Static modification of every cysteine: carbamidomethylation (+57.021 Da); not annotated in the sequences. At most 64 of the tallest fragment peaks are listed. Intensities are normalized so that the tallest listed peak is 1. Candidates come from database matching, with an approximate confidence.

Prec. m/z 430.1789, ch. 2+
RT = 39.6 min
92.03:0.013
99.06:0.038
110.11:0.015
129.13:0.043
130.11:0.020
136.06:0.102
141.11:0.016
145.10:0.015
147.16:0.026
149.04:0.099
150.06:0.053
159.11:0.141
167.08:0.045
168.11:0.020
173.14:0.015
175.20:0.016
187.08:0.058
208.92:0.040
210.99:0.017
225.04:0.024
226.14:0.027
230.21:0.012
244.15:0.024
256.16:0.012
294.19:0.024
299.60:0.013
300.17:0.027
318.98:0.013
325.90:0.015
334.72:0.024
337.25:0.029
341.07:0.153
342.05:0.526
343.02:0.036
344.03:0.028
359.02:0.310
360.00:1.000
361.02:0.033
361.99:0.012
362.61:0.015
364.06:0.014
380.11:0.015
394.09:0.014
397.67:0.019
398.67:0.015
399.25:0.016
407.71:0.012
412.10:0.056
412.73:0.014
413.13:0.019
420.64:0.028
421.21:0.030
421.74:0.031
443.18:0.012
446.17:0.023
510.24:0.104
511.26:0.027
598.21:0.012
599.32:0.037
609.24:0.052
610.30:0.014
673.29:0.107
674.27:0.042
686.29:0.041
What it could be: {"DAYSEM[Oxidation]K": "90%"}
PTMs: oxidation on M6; Calculated mass: 858.3429 Da; Mass error: +0.4 ppm; Intensity explained: 19%; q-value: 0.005; Protein: Novel acetylcholine receptor chaperone (Tmem35a, Q9D328); Taxon: Mus musculus
Identified fragments:
159.11  a2+
673.29  y5+
510.24  y4+
136.06  imm. Y
187.08  b2+
129.13  y1-H2O+
674.27  y5+ iso1
421.21  p-H2O++
337.25  y5++
511.26  y4+ iso1
147.16  y1+
294.19  y2+

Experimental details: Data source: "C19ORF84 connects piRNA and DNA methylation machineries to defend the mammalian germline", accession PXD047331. This one is from Mus musculus. The sample was digested using trypsin. Precursors were fragmented using HCD; instrument: Orbitrap Fusion Lumos. MS2 resolution: low (0.5 m/z tolerance).